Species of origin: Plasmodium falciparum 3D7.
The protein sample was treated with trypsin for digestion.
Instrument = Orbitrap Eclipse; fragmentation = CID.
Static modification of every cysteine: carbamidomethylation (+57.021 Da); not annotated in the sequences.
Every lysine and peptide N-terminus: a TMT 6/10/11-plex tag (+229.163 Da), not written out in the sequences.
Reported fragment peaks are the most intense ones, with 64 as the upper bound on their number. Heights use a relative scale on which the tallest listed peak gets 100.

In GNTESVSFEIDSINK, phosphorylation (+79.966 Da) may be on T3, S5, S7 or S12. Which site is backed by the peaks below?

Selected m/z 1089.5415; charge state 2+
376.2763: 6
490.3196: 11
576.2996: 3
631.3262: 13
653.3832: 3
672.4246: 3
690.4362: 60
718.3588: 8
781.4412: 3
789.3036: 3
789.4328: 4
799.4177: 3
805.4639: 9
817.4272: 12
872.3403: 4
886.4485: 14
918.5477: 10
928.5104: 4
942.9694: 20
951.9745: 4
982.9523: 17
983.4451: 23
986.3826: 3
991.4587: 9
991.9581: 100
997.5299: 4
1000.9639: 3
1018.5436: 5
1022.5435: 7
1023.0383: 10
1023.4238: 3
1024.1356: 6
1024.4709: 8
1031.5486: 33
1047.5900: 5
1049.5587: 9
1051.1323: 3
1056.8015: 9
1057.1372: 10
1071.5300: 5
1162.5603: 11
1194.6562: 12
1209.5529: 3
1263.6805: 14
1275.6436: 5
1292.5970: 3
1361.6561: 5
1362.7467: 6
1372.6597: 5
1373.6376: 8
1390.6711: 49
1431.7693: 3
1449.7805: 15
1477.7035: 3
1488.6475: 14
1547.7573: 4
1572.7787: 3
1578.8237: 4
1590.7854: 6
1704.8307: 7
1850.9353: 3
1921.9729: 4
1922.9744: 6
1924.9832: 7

A fit to b5+ at 718.3588, b6+ at 817.4272 and y9+ at 1361.6561 is obtained with S7 and not with S5. The ion evidence from b4+ at 631.3262, b5+ at 718.3588 and b6+ at 817.4272 matches a modified S7 and not a modification on T3. A fit to y4+ at 690.4362, y8+ at 1194.6562 and b11+ at 1488.6475 is obtained with S7 and not with S12. It sits on S7: GNTESVS[+79.9663]FEIDSINK.

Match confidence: 99%
Labelled peaks: 376.2763 y1+, 490.3196 y2+, 631.3262 b4+, 672.4246 y4-H2O+, 690.4362 y4+, 718.3588 b5+, 789.4328 a6+, 799.4177 b6-H2O+, 805.4639 y5+, 817.4272 b6+, 886.4485 b7-H3PO4+, 918.5477 y6+, 1047.5900 y7+, 1162.5603 b9-H3PO4+, 1194.6562 y8+, 1263.6805 y9-H3PO4+, 1275.6436 b10-H3PO4+, 1361.6561 y9+, 1362.7467 y10-H3PO4+, 1390.6711 b11-H3PO4+, 1449.7805 y11-H3PO4+, 1477.7035 b12-H3PO4+, 1488.6475 b11+, 1547.7573 y11+, 1578.8237 y12-H3PO4+, 1590.7854 b13-H3PO4+, 1704.8307 b14-H3PO4+